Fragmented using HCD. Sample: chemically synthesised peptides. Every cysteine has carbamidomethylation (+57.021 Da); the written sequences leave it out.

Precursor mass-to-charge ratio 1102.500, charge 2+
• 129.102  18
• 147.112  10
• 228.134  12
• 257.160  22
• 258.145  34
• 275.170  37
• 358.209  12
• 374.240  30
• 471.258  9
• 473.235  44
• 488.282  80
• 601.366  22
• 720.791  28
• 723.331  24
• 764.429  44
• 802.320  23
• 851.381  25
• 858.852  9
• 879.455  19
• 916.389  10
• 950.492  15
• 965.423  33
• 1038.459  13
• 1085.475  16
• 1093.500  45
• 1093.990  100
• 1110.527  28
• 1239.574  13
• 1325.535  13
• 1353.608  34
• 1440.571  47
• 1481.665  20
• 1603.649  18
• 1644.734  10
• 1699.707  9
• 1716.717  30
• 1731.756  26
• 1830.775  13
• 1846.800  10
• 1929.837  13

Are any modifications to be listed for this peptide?
None to report.

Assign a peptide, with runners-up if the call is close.
KTQDSYQNECADYINVQK
Probability: 99%

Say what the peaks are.
129.102 (y_1-H2O), 147.112 (y_1), 228.134 (internal IN), 257.160 (y_2-H2O), 258.145 (y_2-NH3), 275.170 (y_2), 358.209 (b_3), 374.240 (y_3), 471.258 (y_4-NH3), 473.235 (b_4), 488.282 (y_4), 601.366 (y_5), 720.791 (b_12 2+), 723.331 (b_6), 764.429 (y_6), 802.320 (b_13 2+), 851.381 (b_7), 858.852 (b_14 2+), 879.455 (y_7), 950.492 (y_8), 965.423 (b_8), 1038.459 (y_17 2+), 1093.500 (parent-H2O 2+), 1093.990 (parent-NH3 2+), 1110.527 (y_9), 1239.574 (y_10), 1325.535 (b_11), 1353.608 (y_11), 1440.571 (b_12), 1481.665 (y_12), 1603.649 (b_13), 1644.734 (y_13), 1699.707 (b_14-NH3), 1716.717 (b_14), 1731.756 (y_14), 1830.775 (b_15), 1846.800 (y_15), 1929.837 (b_16)